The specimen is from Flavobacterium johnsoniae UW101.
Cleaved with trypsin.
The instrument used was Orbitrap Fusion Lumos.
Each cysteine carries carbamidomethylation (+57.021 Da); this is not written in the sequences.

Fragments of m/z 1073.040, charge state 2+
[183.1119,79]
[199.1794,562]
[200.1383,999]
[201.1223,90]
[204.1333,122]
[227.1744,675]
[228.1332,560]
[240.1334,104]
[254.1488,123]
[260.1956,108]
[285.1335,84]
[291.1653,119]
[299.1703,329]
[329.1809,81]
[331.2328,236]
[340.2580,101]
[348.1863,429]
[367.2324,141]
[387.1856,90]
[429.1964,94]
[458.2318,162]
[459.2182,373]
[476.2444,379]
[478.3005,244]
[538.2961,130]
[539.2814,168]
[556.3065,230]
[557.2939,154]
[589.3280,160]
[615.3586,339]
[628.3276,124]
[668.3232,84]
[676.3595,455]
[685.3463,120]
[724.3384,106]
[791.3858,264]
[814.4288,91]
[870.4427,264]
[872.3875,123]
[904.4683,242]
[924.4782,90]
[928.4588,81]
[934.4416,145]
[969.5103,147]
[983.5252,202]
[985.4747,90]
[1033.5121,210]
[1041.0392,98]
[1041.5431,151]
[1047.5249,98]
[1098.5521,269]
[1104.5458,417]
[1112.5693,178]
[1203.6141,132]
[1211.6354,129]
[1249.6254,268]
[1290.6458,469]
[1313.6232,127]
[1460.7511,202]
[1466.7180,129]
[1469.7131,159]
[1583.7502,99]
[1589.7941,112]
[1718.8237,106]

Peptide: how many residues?
Number of residues: 19.

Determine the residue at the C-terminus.
Lysine (K).

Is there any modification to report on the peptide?
Yes, this peptide carries oxidation on M13.

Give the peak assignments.
- y2 +LK, 260.1956
- y3 +A, 331.2328
- y4 +F, 478.3005
- y5 +H, 615.3586
- y8 +GM[+15.9949]D, 934.4416
- y9 +I, 1047.5249
- y11 +HE, 1313.6232
- b2 +LL, 227.1744
- b3 +L, 340.2580
- b9, 969.5103
- b10 +E, 1098.5521
- b11 +I, 1211.6354
- y8-64, 870.4427
- y9-64, 983.5252
- y10-64, 1112.5693
- y11-64, 1249.6254
- y13-64, 1469.7131
- y14-64, 1583.7502
- b14-64, 1466.7180
- a2, 199.1794
- p-64^2+, 1041.0392
- p-64^2+ 13C, 1041.5431

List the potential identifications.
LLLSANGYHEIGM[+15.9949]DHFALK
Estimated confidence: 99%
Probable co-eluting peptide: NIAKEEGISVAELDSIQGSGK (2+), giving y2 204.1333, b2 228.1332, y3 291.1653, b3 299.1703, y4 348.1863, y5 476.2444, b5 556.3065, y6 589.3280, y7 676.3595, b6 685.3463, y8 791.3858, y9 904.4683, y10 1033.5121, y11 1104.5458, y12 1203.6141, y13 1290.6458, y15 1460.7511, y16 1589.7941